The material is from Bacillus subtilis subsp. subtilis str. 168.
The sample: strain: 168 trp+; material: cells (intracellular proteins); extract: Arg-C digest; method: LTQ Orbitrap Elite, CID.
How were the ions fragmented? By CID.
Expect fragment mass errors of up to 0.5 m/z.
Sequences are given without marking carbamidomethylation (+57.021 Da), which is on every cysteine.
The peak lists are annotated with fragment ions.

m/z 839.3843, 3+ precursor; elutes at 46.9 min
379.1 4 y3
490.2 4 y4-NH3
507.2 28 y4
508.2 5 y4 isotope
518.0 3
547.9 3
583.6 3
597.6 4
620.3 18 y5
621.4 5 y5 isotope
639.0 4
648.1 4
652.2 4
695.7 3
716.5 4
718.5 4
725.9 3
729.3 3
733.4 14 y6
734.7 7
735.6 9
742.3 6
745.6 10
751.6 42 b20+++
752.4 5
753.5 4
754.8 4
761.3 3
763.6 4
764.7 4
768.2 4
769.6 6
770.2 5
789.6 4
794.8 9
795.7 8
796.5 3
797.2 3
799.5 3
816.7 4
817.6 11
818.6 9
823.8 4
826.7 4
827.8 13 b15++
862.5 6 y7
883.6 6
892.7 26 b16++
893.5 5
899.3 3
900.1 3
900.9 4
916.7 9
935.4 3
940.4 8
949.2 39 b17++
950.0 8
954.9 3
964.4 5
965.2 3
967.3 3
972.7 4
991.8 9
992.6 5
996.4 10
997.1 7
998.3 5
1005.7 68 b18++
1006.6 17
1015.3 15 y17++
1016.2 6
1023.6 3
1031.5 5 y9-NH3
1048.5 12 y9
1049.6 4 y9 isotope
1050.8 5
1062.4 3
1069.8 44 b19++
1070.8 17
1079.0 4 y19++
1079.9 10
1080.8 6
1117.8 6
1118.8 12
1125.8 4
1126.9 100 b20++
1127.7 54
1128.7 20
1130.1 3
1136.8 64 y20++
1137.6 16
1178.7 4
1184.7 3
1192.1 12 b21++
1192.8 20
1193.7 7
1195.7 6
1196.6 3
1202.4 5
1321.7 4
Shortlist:
  LMDGATEVKCSEFGEELIKNMD [confident, 99%]
Modified residues: only the fixed ones | Molecular formula: C105H170N26O39S3 | Calculated mass: 2515.1281 Da | Matched intensity: 51% | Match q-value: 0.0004 | Source protein: Isocitrate dehydrogenase [NADP] (icd, P39126)